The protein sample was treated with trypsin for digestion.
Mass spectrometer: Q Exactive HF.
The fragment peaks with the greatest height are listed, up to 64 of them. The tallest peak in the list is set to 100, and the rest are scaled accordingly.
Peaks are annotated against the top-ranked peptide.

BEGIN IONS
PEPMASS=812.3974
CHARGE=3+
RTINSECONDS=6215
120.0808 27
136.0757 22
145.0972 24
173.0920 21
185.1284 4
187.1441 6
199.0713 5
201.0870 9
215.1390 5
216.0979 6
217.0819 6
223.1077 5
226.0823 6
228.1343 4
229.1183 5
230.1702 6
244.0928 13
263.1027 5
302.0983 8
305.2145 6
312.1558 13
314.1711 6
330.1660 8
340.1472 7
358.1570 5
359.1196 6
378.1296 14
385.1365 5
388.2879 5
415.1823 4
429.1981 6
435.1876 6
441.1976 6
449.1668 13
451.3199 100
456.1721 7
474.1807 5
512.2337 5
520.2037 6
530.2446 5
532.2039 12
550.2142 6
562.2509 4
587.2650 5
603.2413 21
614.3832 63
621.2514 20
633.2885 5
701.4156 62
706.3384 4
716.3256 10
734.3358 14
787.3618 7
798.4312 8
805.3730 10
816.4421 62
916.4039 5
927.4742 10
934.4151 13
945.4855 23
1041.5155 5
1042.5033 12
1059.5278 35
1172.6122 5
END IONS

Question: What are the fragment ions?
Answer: 120.0808 immonium F; 136.0757 immonium Y; 145.0972 a_2; 173.0920 b_2; 185.1284 AI internal; 187.1441 TL-CO internal; 199.0713 DT-H2O internal; 201.0870 AE internal; 215.1390 TL internal; 216.0979 NE-CO internal; 217.0819 DT internal; 226.0823 NE-H2O internal; 228.1343 LN internal; 229.1183 LD internal; 244.0928 NE internal; 263.1027 FD internal; 302.0983 DDA internal; 305.2145 tag ion; 312.1558 LDT-H2O internal; 314.1711 IAE internal; 330.1660 LDT internal; 359.1196 NED internal; 378.1296 FDD internal; 415.1823 DDAI internal; 429.1981 AELD internal; 435.1876 b_4; 449.1668 AFDD internal; 451.3199 y_1; 532.2039 b_5-H2O; 550.2142 b_5; 603.2413 b_6-H2O; 614.3832 y_2; 621.2514 b_6; 701.4156 y_3; 706.3384 a_7; 716.3256 b_7-H2O; 734.3358 b_7; 787.3618 b_8-H2O; 798.4312 y_4-H2O; 805.3730 b_8; 816.4421 y_4; 916.4039 b_9-H2O; 927.4742 y_5-H2O; 934.4151 b_9; 945.4855 y_5; 1041.5155 y_6-H2O; 1042.5033 y_6-NH3; 1059.5278 y_6; 1172.6122 y_7

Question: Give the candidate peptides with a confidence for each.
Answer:
* TAFDDAIAELDTLNEDSYK[TMTpro] 0.99

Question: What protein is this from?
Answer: 14-3-3 protein gamma (Ywhag, P61983), residues 199 to 217.

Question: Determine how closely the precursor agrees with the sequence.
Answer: Expected m/z 812.3977; deviation -0.3 ppm.